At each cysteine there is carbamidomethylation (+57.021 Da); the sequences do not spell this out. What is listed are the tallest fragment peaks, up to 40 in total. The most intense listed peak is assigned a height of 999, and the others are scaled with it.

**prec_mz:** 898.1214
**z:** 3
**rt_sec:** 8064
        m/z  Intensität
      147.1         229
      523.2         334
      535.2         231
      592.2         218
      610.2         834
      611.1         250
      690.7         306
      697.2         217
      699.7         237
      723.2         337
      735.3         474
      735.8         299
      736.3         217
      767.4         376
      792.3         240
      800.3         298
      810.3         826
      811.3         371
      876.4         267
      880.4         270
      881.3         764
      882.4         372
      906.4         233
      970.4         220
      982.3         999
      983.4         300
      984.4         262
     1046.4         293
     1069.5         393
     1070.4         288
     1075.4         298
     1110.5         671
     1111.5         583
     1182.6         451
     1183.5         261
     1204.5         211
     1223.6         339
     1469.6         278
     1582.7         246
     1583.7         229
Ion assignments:
ion	m/z
y4	523.2
y5	610.2
y6	723.2
y7	810.3
y8	881.3
y9	982.3
y10	1110.5
y11	1223.6
b10	1069.5
b10(2+)	535.2
b11	1182.6
b13(2+)	699.7
b14	1469.6
b14(2+)	735.8
b15	1582.7
b17(2+)	906.4
b13-18(2+)	690.7
y5-18 or b11(2+)	592.2
y7-18 or b15(2+)	792.3
b9 or y18(2+)	970.4
y5 M+1	611.1
y7 M+1	811.3
y8 M+1	882.4
y9 M+1	983.4
b10 M+1	1070.4
y10 M+1	1111.5
b11 M+1	1183.5
b15 M+1	1583.7
Ranking:
1. ITRPADVCGVLSEALQTASLSTSCR	very strong
Theoretical neutral mass: 2691.3320 Da; Error: +3.8 ppm; Matched intensity: 77%; Bond coverage: 11 of 24; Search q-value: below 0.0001; Protein: Small subunit processome component 20 homolog (Utp20, Q5XG71); Position in protein: 338-362; Taxon: Mus musculus; Precursor neutral mass: 2691.342 Da

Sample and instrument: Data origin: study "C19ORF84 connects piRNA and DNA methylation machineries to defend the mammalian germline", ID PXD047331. The sample under study is from Mus musculus. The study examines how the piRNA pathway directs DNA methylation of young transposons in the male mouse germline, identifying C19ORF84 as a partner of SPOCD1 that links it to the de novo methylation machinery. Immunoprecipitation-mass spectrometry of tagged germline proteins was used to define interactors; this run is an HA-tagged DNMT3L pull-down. Digestion: trypsin. Acquisition: HCD on Orbitrap Fusion Lumos. Fragment m/z values are accurate only to about 0.5.